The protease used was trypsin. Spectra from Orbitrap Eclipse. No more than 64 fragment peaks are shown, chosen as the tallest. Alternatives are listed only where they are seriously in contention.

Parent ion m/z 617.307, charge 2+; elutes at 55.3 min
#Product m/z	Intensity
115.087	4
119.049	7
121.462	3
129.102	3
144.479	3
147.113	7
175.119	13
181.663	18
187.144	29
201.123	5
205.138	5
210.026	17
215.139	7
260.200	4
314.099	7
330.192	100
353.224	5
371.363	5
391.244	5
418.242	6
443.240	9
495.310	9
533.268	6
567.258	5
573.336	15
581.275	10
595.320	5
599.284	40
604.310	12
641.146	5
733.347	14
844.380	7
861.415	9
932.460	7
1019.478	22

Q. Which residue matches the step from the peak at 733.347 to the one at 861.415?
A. Taking the difference yields 128.068, in agreement with glutamine (Q), residue mass 128.059.

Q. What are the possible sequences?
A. TLSAQEADTAAR - 99%

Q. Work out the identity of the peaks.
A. 175.119 = y1+; 187.144 = a2+; 215.139 = b2+; 418.242 = y4+; 533.268 = y5+; 604.310 = y6+; 733.347 = y7+; 844.380 = y8-NH3+; 861.415 = y8+; 1019.478 = y10+

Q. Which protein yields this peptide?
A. Probable enoyl-CoA hydratase EchA17 (echA17, P9WNN3), residues 82 to 93.

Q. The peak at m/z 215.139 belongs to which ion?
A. m/z 215.139 is b2+: the first 2 residues (TL), charge 1+.

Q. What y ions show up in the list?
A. y1, y4, y5, y6, y7, y8 and y10.

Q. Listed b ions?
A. b2.